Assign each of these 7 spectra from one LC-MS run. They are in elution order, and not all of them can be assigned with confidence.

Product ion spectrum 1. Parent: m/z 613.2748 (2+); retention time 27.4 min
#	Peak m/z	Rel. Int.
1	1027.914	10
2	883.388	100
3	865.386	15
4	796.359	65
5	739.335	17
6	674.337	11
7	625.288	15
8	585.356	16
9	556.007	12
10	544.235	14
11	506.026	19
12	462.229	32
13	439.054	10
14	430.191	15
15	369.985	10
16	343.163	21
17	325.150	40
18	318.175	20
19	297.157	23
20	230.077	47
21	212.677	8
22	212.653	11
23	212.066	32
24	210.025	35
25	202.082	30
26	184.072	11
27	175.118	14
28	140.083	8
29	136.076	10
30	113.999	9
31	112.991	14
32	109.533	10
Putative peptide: (fo)-GGSISGGGYGSGGGK
P(correct): 90%
Alternative assignments: -
Elemental formula: C49H76N16O21 | Calculated mass: 1224.5371 Da | Bonds covered: 8 of 14
Ion assignments:
y11: 883.388
y10: 796.359
b3: 230.077
b4-18: 325.150
y6: 462.229
b3-18: 212.066
a3: 202.082
b4: 343.163
y4: 318.175
y9: 739.335
y7: 625.288
y11-18: 865.386
b5: 430.191
b7: 544.235
immonium Y: 136.076

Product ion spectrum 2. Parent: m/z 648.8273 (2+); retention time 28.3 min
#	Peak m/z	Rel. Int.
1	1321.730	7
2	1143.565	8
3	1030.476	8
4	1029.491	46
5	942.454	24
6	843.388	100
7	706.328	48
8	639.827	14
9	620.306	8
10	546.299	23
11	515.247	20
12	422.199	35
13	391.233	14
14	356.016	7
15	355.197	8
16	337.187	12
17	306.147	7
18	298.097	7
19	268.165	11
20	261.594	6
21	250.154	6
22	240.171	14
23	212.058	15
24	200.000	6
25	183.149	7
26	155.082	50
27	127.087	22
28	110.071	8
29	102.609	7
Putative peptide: GPISVHC(cam)SAGVGR
P(correct): 99%
Alternative assignments: -
Elemental formula: C53H89N19O17S | Calculated mass: 1295.6405 Da | Bonds covered: 6 of 12
Ion assignments:
y8: 843.388
b2: 155.082
y7: 706.328
y10: 1029.491
y8(2+): 422.199
y9: 942.454
y6: 546.299
a2: 127.087
y10(2+): 515.247
a3: 240.171
precursor-18(2+): 639.827
b4-18: 337.187
b3: 268.165
b4: 355.197
immonium H: 110.071
int HC(cam): 298.097
b3-18: 250.154

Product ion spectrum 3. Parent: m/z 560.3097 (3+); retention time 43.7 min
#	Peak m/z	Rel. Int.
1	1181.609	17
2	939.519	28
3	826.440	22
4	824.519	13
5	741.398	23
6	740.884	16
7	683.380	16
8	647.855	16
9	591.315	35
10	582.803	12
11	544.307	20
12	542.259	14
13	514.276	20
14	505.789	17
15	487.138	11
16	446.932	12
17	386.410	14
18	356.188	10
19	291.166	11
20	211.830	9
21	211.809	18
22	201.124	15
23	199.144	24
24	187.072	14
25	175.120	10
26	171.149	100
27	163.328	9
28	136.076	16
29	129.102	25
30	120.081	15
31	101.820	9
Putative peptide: VVDALGNAID(-h2o)GKGPVGSK
P(correct): 85%
Alternative assignments: -
Elemental formula: C73H123N21O24 | Calculated mass: 1677.9050 Da | Bonds covered: 9 of 17
Ion assignments:
a2: 171.149
y13(2+): 591.315
y10: 939.519
y1-18: 129.102
b2: 199.144
y9: 826.440
y6: 544.307
y13: 1181.609
y11(2+): 505.789
y14(2+): 647.855
y15(2+): 683.380
y16(2+): 740.884
int DA: 187.072
y13-17(2+): 582.803
y3: 291.166

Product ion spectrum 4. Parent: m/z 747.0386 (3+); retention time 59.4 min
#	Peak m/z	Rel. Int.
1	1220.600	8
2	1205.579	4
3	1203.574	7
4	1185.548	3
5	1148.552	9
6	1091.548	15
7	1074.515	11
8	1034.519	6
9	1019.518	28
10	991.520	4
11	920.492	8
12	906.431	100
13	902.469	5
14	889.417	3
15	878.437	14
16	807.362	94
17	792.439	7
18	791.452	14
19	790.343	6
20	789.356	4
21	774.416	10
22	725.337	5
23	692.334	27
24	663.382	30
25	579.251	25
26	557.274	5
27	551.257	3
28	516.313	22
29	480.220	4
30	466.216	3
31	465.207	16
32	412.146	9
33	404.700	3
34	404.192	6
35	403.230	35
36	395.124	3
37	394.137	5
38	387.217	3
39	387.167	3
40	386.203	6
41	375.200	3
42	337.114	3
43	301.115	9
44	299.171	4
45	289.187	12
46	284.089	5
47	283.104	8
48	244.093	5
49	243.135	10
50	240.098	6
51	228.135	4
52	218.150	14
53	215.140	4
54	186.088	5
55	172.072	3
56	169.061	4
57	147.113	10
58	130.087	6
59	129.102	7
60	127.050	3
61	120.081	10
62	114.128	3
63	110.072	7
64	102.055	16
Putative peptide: (fo)-LGEHNIDVLEGNEQFINAAK
P(correct): 85%
Alternative assignments: -
Elemental formula: C97H151N27O34 | Calculated mass: 2238.0917 Da | Bonds covered: 15 of 19
Ion assignments:
b8: 906.431
b7: 807.362
y4: 403.230
y6: 663.382
b9: 1019.518
b6: 692.334
b5: 579.251
y5: 516.313
b4: 465.207
immonium E: 102.055
y10: 1091.548
a8: 878.437
y2: 218.150
y3: 289.187
y10-17: 1074.515
y7-17: 774.416
int LE: 243.135
y1: 147.113
immonium F: 120.081
int EGN: 301.115
b10: 1148.552
y11: 1220.600
int EGN-18: 283.104
y8: 920.492
y1-18: 129.102
y11-17: 1203.574
immonium H: 110.072
y1-17: 130.087
y9: 1034.519
b7-17: 790.343
y4-17: 386.203
y8-18: 902.469
int NA: 186.088
int NE: 244.093
int LE-28: 215.140
int INA: 299.171
int NI: 228.135
int HNID: 480.220
b11: 1205.579
b7-18: 789.356
a9: 991.520
int GN: 172.072
a5: 551.257
int FIN: 375.200

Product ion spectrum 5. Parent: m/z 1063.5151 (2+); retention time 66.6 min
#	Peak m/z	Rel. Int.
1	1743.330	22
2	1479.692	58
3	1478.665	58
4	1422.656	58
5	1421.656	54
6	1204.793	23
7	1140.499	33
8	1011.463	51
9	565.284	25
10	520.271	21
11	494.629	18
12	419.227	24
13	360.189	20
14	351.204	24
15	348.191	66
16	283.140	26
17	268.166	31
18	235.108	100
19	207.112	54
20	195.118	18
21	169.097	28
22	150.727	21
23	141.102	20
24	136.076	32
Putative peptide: unknown

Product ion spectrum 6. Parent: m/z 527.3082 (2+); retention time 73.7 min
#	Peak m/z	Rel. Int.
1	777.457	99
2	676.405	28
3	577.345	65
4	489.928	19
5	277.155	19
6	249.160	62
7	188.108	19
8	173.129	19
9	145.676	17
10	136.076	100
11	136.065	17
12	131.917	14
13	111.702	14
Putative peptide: YLTVAAIFR
P(correct): 80%
Alternative assignments: -
Ion assignments:
immonium Y: 136.076
y7: 777.457
y5: 577.345
a2: 249.160
y6: 676.405
b2: 277.155

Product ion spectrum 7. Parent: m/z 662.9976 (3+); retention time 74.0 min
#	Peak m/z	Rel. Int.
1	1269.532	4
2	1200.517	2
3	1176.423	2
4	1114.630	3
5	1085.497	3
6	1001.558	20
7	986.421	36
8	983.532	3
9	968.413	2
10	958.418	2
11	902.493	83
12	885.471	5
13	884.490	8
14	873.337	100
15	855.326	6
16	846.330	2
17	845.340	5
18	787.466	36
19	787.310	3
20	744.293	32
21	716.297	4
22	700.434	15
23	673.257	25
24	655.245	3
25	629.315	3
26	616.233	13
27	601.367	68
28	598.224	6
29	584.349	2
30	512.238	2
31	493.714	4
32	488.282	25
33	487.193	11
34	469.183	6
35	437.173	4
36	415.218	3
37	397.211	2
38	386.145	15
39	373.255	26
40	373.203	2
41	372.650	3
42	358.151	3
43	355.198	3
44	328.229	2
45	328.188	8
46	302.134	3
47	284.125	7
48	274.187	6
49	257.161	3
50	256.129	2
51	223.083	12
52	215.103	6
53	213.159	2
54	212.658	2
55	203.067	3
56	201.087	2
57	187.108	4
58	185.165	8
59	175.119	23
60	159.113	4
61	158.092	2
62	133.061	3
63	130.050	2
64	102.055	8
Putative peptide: (fo)-GHYTEGAELVDSVLDVVR
P(correct): 90%
Alternative assignments: -
Elemental formula: C86H135N23O31 | Calculated mass: 1985.9694 Da | Bonds covered: 16 of 17
Ion assignments:
b8: 873.337
y8: 902.493
y5: 601.367
y7: 787.466
b9: 986.421
b7: 744.293
y3: 373.255
b6: 673.257
y4: 488.282
y1: 175.119
y9: 1001.558
y6: 700.434
b3: 386.145
b5: 616.233
b2: 223.083
b4: 487.193
immonium E: 102.055
int LVD: 328.188
int LV-28: 185.165
y8-18: 884.490
int VDS-18: 284.125
y2: 274.187
b5-18: 598.224
b8-18: 855.326
b4-18: 469.183
int VD: 215.103
a8: 845.340
y8-17: 885.471
int SV: 187.108
a7: 716.297
b8(2+): 437.173
int SV-28: 159.113
b12-18: 1269.532
b9(2+): 493.714
a3: 358.151
int VDS: 302.134
y2-17: 257.161
b7(2+): 372.650
b6-18: 655.245
int LVDS: 415.218
b10: 1085.497
int DS: 203.067
int LV: 213.159
b11: 1200.517
b9-18: 968.413
int AE: 201.087
y1-17: 158.092

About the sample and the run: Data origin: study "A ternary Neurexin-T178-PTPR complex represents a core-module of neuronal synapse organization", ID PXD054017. Organisms in this study: Mus musculus and Rattus norvegicus. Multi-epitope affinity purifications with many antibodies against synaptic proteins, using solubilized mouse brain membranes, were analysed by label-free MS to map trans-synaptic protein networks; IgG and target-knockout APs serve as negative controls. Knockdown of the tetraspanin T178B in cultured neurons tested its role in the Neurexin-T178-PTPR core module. Sample conditions: genotype: T178B knockdown (shRNA); treatment: affinity purification with anti-PTPRS; method: Q Exactive HF-X, HCD top25. The digestion used trypsin.